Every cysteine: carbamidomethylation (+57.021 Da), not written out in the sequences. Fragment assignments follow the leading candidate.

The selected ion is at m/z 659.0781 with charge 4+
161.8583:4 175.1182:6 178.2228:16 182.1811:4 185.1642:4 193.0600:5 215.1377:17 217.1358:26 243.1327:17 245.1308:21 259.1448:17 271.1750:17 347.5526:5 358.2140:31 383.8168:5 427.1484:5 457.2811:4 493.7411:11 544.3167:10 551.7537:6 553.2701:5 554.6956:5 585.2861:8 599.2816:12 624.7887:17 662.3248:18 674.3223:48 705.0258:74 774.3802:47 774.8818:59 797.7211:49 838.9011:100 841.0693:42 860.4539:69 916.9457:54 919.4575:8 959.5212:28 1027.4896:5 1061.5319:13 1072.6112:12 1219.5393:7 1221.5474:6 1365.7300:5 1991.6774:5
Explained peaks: y_1+ +R (175.1182); y_4++ +GER (259.1448); y_11++ (662.3248); y_18+++ (705.0258); y_20+++ +YD (797.7211); b_2+ +IE (243.1327); b_10++ (599.2816); a_2+ (215.1377)
Sequence: IEYDPNRTAHIALLCYADGERR (confidence 0.90)
Mods: only the fixed ones
Elemental formula: C113H177N35O36S
Monoisotopic mass: 2632.2816 Da
Mass error: +0.6 ppm
Cleavages seen: 6 of 21
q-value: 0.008
Measured neutral mass: 2632.283 Da
Order not shown by the fragments: I1-E2, Y3-D4, P5-H10, A12-D18, G19-R21

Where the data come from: Proteins were subjected to digestion with trypsin. Tandem mass spectra were obtained on Orbitrap Fusion Lumos by means of HCD fragmentation.